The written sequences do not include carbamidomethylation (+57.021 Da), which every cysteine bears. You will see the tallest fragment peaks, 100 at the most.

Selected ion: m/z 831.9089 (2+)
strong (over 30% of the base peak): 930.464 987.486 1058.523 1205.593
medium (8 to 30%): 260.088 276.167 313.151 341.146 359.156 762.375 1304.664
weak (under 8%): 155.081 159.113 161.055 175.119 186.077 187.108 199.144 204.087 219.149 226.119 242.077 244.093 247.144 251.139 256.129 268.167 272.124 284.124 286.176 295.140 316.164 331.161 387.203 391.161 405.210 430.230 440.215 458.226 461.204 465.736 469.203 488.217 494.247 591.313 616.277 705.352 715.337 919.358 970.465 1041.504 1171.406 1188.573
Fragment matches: 175.119 y1, 276.167 y2, 405.210 y3, 591.313 y5, 705.352 y6, 762.375 y7, 930.464 y9, 465.736 y9++, 987.486 y10, 494.247 y10++, 1058.523 y11, 1205.593 y12, 1304.664 y13, 260.088 b3, 359.156 b4, 458.226 b5, 387.203 y3-H2O, 970.465 y10-NH3, 1041.504 y11-NH3, 1188.573 y12-NH3, 242.077 b3-H2O, 341.146 b4-H2O, 440.215 b5-H2O, 715.337 b8-H2O, 331.161 a4, 430.230 a5, 155.081 GP internal, 159.113 SV-CO internal, 187.108 SV internal, 199.144 VV internal, 219.149 VF-CO internal, 226.119 AGP internal, 247.144 VF internal, 268.167 SVV-H2O internal, 286.176 SVV internal
Sequences that fit: {"GDSVVFAGPAGNSVETR": "99%"}
Modifications: none
Chemical formula: C70H111N21O26
Calculated mass: 1661.8009 Da
Precursor error: +1.4 ppm
Explained intensity: 89%
Backbone bonds with an ion: 12 of 16
From protein: Acylamino-acid-releasing enzyme (Apeh, Q8R146)
Residues: 73-89
Protein's organism: Mus musculus
Residues whose order the peaks leave open: G1-S3, P9-A10, S13-V14

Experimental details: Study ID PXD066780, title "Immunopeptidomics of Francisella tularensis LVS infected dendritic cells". No protease was used to prepare these peptides. Acquisition was done on Q Exactive.